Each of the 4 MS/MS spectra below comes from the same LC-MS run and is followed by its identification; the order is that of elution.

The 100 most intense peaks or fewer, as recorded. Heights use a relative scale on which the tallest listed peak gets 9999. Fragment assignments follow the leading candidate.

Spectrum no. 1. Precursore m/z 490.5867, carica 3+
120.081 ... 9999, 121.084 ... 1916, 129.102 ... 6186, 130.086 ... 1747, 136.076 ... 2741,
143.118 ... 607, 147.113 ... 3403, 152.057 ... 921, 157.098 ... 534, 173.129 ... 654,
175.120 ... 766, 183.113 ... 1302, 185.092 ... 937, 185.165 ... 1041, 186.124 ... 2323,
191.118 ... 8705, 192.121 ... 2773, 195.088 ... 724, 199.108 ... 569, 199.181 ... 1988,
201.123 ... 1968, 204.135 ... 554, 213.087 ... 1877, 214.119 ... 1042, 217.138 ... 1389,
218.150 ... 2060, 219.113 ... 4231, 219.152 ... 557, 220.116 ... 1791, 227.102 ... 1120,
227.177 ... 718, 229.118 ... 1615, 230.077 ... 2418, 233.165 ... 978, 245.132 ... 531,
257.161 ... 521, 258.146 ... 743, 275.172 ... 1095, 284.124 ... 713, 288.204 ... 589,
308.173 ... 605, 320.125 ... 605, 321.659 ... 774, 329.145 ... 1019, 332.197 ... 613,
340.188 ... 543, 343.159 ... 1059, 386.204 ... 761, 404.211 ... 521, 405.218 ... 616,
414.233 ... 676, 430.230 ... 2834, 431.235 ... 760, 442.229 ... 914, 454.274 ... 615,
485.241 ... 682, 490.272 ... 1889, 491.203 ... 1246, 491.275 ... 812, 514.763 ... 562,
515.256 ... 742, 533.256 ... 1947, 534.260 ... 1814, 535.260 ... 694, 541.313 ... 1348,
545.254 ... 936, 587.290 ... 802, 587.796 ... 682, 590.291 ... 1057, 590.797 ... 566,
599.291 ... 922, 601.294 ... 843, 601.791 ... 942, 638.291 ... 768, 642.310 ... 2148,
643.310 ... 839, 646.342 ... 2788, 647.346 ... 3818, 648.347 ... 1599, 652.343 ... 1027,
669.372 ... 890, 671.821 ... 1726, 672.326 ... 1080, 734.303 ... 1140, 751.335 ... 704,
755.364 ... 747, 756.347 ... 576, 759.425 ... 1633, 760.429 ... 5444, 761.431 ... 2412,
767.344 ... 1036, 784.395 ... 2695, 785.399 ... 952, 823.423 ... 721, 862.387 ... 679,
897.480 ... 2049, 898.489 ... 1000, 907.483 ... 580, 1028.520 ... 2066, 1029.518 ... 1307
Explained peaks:
ion	m/z
y1 +K	147.11
y4 +GHI	454.27
y5 +S	541.31
y6 +Q	669.37
y7 +D	784.40
y8 +L	897.48
y9 +M	1028.52
y9(2+)	514.76
b2 +LD	229.12
b3 +N	343.16
b4 +V	442.23
y1-H2O	129.10
y1-NH3	130.09
y6-NH3	652.34
a2	201.12
a4	414.23
y7 13C	785.40
y8 13C	898.49
y9 13C	1029.52
Proposed peptide: LDNVMLDQSGHIK
Est. probability: 0.99
PTMs: none
Formula: C62H104N18O21S
Monoisotopic mass: 1468.7344 Da
Matched intensity: 21%
Cleavages seen: 9 of 12
Observed mass: 1468.738 Da

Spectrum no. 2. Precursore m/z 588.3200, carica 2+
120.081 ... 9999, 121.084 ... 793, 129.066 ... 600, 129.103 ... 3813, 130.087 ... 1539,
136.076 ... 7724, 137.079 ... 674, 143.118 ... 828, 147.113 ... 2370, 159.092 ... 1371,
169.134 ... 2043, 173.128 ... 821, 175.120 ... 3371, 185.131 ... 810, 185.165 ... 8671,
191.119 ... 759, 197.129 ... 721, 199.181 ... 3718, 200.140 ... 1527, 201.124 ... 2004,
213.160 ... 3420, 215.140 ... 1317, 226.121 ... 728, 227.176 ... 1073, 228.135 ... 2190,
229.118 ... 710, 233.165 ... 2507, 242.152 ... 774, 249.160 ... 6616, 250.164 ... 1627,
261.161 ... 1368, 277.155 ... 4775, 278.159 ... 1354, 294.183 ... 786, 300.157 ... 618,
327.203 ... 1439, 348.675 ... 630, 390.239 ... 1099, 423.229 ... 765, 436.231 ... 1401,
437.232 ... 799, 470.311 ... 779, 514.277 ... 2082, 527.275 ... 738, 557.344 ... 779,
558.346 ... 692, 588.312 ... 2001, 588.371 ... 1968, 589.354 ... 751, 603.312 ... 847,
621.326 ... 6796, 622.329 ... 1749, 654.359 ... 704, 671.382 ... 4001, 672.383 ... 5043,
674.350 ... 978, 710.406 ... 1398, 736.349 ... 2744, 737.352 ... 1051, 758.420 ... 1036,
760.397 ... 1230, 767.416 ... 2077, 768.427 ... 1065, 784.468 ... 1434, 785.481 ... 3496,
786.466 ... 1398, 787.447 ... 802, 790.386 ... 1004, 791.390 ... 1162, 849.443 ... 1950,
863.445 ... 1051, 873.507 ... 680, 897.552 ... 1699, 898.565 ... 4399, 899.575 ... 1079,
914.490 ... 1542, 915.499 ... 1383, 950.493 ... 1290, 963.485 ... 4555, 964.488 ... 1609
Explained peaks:
ion	m/z
y1 +K	147.11
y2 +F	294.18
y3 +E	423.23
y5 +PT	621.33
y6 +D	736.35
y7 +I	849.44
y8 +N	963.49
b2 +VL	213.16
b3 +N	327.20
y1-H2O	129.10
y1-NH3	130.09
y2-NH3	277.16
y5-H2O	603.31
a2	185.17
F immonium	120.08
F immonium 13C	121.08
y2-NH3 13C	278.16
y5 13C	622.33
y6 13C	737.35
y8 13C	964.49
Proposed peptide: VLNIDPTEFK
Est. probability: 0.99
PTMs: none
Formula: C54H86N12O17
Monoisotopic mass: 1174.6234 Da
Matched intensity: 38%
Cleavages seen: 7 of 9
Observed mass: 1174.625 Da

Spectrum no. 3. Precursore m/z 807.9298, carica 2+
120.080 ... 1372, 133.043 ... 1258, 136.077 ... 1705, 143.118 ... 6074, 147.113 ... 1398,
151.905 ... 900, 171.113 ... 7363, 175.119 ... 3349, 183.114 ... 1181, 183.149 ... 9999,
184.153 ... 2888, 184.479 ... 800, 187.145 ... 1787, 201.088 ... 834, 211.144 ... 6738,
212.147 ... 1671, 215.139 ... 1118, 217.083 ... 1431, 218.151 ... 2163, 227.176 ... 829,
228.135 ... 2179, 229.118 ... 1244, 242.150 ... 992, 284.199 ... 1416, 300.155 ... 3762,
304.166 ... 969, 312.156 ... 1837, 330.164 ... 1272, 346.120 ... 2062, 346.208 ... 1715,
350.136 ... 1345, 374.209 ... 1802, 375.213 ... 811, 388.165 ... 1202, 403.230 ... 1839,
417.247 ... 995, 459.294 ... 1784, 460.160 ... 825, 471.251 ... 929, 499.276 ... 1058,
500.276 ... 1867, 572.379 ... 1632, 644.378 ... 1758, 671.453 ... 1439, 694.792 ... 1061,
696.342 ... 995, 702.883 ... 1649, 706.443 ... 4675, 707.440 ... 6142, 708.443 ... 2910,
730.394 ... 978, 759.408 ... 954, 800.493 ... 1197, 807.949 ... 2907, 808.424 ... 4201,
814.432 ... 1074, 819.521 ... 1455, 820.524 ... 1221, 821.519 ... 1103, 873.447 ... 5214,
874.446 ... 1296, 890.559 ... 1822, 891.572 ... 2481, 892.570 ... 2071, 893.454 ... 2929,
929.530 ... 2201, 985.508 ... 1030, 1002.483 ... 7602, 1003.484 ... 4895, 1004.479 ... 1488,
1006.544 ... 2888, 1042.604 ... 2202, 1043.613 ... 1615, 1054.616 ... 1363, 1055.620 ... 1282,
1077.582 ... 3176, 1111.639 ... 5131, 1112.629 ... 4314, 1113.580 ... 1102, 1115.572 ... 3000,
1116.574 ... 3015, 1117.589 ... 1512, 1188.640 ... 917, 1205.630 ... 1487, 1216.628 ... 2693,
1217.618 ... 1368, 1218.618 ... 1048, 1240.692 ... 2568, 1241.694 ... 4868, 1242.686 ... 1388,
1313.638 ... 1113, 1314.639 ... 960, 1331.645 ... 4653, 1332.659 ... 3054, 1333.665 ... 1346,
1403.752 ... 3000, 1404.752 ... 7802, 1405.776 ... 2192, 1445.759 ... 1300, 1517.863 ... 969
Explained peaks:
ion	m/z
y1 +K	147.11
y2 +A	218.15
y3 +Q	346.21
y4 +I	459.29
y5 +I	572.38
y6 +V	671.45
y7 +E	800.49
y8 +E	929.53
y9 +I	1042.60
b2 +IN	228.14
b3 +C[Carbamidomethyl]	388.17
C(cam) immonium	133.04
y9 13C	1043.61
Proposed peptide: INC[Carbamidomethyl]GQIEEVIIQAK
Est. probability: 0.90
PTMs: carbamidomethylation on C3
Formula: C69H119N19O23S
Monoisotopic mass: 1613.8447 Da
Matched intensity: 10%
Cleavages seen: 11 of 13
Observed mass: 1613.845 Da

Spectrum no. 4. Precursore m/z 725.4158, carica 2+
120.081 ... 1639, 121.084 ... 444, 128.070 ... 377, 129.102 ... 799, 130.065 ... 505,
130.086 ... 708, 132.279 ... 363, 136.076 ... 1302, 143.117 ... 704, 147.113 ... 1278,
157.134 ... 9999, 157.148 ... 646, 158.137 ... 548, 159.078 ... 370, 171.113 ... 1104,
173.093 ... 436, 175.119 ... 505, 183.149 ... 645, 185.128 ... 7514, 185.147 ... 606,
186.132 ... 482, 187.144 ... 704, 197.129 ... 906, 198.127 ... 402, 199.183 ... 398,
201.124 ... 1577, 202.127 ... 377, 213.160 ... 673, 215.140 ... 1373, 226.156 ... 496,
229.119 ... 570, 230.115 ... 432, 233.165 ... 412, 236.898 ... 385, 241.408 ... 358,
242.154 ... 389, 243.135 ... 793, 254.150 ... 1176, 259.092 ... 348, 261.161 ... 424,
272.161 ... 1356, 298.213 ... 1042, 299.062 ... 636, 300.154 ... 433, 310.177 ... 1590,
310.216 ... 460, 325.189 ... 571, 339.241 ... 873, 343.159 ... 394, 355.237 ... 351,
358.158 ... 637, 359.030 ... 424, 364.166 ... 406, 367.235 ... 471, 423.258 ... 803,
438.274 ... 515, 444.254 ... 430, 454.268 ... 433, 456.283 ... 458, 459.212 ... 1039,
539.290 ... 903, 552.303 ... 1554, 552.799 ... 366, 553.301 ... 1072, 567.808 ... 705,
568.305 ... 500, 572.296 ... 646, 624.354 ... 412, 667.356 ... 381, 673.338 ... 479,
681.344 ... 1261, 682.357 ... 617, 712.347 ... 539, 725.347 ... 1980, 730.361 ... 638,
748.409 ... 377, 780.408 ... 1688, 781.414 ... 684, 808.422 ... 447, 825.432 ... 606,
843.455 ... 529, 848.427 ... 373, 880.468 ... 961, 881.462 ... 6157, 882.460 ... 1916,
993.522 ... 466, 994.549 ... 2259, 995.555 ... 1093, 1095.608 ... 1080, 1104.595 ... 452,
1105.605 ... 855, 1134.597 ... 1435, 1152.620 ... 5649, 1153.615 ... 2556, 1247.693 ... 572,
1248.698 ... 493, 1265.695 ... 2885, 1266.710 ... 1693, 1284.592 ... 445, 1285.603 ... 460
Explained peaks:
ion	m/z
y1 +K	147.11
y2 +Y	310.18
y3 +I	423.26
y4 +E	552.30
y5 +E	681.34
y6 +V	780.41
y7 +T	881.46
y8 +L	994.55
y9 +T	1095.61
y10 +G	1152.62
y11 +L	1265.70
b2 +AI	185.13
b3 +L	298.21
b4 +G	355.24
b5 +T	456.28
y1-H2O	129.10
y1-NH3	130.09
y9-H2O(2+)	539.29
y10-H2O	1134.60
y10-H2O(2+)	567.81
y11-H2O	1247.69
y11-H2O(2+)	624.35
b5-H2O	438.27
a2	157.13
int LG-CO	143.12
int GT	159.08
int LG	171.11
int TL-CO	187.14
int TL-H2O	197.13
int TV	201.12
int TL	215.14
int VE	229.12
int EI	243.14
int LGT-H2O	254.15
int EE	259.09
int LGT	272.16
int TVEE	459.21
Y immonium	136.08
a2 13C	158.14
b2 13C	186.13
int TV 13C	202.13
y10-H2O(2+) 13C	568.31
y6 13C	781.41
y7 13C	882.46
y8 13C	995.56
y10 13C	1153.62
y11-H2O 13C	1248.70
Proposed peptide: AILGTLTVEEIYK
Est. probability: 0.99
PTMs: none
Formula: C67H112N14O21
Monoisotopic mass: 1448.8126 Da
Matched intensity: 70%
Cleavages seen: 11 of 12
Observed mass: 1448.817 Da

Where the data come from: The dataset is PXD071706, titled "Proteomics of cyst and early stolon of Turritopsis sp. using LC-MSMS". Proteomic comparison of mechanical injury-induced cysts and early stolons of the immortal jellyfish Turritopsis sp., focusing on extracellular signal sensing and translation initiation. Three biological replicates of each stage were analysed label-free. Recorded for this sample: organism: Turritopsis sp; material: cyst; treatment: mechanical injury. Peptides were produced with trypsin as the protease. The instrument was LTQ Orbitrap, and the fragmentation method was HCD.